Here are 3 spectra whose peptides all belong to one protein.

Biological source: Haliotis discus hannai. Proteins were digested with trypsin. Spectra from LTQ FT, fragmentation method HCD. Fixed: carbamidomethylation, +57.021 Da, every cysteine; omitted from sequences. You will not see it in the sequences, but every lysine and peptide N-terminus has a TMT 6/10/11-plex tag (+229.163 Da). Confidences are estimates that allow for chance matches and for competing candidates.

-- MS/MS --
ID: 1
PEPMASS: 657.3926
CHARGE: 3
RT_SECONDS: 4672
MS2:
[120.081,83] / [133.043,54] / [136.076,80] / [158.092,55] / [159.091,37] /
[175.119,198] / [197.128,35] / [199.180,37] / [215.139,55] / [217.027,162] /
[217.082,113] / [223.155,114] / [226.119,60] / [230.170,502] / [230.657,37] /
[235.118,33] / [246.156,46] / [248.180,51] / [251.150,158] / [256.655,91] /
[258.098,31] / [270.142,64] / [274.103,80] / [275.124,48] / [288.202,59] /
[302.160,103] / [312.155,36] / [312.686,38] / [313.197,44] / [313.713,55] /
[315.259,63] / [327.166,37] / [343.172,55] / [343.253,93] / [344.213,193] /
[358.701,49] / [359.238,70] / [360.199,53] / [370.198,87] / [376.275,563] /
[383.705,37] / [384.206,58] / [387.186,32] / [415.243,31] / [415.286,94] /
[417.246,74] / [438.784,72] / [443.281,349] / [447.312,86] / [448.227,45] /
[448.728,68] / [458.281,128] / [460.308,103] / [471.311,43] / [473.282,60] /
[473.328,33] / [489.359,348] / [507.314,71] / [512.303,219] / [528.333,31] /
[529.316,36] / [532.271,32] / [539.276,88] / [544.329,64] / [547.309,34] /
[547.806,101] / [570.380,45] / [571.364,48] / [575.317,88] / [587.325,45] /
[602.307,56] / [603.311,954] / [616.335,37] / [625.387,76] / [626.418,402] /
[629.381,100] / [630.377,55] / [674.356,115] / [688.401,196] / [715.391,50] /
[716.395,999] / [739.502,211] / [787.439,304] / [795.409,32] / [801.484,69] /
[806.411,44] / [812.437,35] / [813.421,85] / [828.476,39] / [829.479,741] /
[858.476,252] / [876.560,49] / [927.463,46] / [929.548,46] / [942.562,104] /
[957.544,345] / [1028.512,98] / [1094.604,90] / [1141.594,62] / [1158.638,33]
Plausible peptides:
* LDITDAVHHLHLK 99%
Ion assignments:
ion	m/z
y(1)	376.275
y(2)	489.359
y(3)	626.418
y(3)++	313.713
y(4)	739.502
y(5)	876.560
y(5)++	438.784
y(6)++	507.314
b(1)	343.253
b(2)	458.281
b(3)	571.364
b(5)	787.439
b(6)	858.476
b(7)	957.544
b(8)	1094.604
b(8)++	547.806
b(9)++	616.335
a(1)	315.259
a(7)	929.548
internal TDAV	387.186
tag ion	230.170

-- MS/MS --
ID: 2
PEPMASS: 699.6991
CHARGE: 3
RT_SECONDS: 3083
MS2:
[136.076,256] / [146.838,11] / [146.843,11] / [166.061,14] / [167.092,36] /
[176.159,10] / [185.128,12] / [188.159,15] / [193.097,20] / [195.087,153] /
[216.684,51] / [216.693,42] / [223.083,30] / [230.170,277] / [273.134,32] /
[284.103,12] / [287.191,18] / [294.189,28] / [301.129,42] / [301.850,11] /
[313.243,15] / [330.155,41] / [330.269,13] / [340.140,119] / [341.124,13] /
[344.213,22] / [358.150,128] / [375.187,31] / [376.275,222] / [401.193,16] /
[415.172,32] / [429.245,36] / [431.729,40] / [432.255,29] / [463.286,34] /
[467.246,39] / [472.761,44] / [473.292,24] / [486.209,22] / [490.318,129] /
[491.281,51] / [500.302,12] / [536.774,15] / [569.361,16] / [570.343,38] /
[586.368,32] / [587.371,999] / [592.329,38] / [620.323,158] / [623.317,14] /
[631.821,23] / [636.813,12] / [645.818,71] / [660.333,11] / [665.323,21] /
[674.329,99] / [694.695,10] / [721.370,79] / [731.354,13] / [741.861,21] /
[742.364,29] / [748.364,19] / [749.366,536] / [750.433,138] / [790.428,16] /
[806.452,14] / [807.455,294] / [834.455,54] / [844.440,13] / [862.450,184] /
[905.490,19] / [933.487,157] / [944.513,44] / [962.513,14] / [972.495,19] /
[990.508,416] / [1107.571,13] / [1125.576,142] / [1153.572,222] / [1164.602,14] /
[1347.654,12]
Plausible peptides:
* GGFEEIAGYHGYPNK 99%
Ion assignments:
ion	m/z
y(1)	376.275
y(2)	490.318
y(3)	587.371
y(3)++	294.189
y(4)	750.433
y(5)	807.455
y(6)	944.513
y(6)++	472.761
y(7)	1107.571
y(8)	1164.602
b(1)	287.191
b(2)	344.213
b(3)	491.281
b(4)	620.323
b(5)	749.366
b(6)	862.450
b(7)	933.487
b(8)	990.508
b(9)	1153.572
b(10)++	645.818
b(11)	1347.654
b(11)++	674.329
y(2)-NH3	473.292
y(3)-H2O	569.361
y(3)-NH3	570.343
y(5)-NH3	790.428
b(5)-H2O	731.354
b(6)-H2O	844.440
b(8)-H2O	972.495
b(10)-H2O++	636.813
b(11)-H2O++	665.323
a(3)	463.286
a(4)	592.329
a(5)	721.370
a(6)	834.455
a(7)	905.490
a(8)	962.513
a(9)	1125.576
internal HG-CO	167.092
internal IA	185.128
internal HG	195.087
internal YH-CO	273.134
internal YH	301.129
internal GYH	358.150
internal GYHG	415.172
imm Y	136.076
tag ion	230.170

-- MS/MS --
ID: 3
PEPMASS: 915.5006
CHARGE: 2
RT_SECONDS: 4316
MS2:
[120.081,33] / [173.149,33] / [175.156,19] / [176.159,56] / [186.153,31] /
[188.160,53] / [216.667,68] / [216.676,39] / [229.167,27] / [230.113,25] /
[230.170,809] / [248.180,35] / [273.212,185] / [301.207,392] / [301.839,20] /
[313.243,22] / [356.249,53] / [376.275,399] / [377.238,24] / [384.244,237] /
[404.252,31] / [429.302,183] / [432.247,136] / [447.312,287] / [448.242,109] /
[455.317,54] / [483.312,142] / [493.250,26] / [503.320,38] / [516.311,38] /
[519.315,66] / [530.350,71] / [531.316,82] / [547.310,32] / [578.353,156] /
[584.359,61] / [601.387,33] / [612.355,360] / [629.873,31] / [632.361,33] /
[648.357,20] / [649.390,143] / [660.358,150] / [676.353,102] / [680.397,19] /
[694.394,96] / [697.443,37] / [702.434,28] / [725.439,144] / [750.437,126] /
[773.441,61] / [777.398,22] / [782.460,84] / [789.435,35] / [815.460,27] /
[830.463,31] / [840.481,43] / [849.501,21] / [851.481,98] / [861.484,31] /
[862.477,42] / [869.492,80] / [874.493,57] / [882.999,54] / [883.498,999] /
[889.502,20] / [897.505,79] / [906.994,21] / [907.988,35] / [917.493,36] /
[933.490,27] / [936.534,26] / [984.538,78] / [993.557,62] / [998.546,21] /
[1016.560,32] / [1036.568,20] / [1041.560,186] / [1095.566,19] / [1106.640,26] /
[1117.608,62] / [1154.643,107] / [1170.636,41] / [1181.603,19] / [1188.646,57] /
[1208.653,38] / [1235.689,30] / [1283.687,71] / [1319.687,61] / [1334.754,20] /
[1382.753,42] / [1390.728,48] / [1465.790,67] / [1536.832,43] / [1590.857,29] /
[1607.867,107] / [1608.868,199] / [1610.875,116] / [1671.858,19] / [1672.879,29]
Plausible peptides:
* AM[Oxidation]VELGSFTAMAK 99%
Ion assignments:
ion	m/z
y(1)	376.275
y(2)	447.312
y(3)	578.353
y(4)	649.390
y(5)	750.437
y(6)	897.505
y(7)	984.538
y(8)	1041.560
y(9)	1154.643
y(10)	1283.687
y(11)	1382.753
b(1)	301.207
b(2)	448.242
b(3)	547.310
b(4)	676.353
b(5)	789.435
b(7)	933.490
b(9)	1181.603
y(2)-H2O	429.302
y(4)-NH3	632.361
y(12)-CH4SO	1465.790
b(2)-CH4SO	384.244
b(3)-CH4SO	483.312
b(4)-CH4SO	612.355
b(5)-CH4SO	725.439
b(6)-CH4SO	782.460
b(7)-CH4SO	869.492
b(8)-CH4SO	1016.560
b(9)-CH4SO	1117.608
b(10)-CH4SO	1188.646
b(11)-CH4SO	1319.687
b(12)-CH4SO	1390.728
a(1)	273.212
a(3)	519.315
a(4)	648.357
p-CH4SO++	883.498
imm F	120.081
tag ion	230.170

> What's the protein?
Hemocyanin type 1 (A0A7R6RYX0).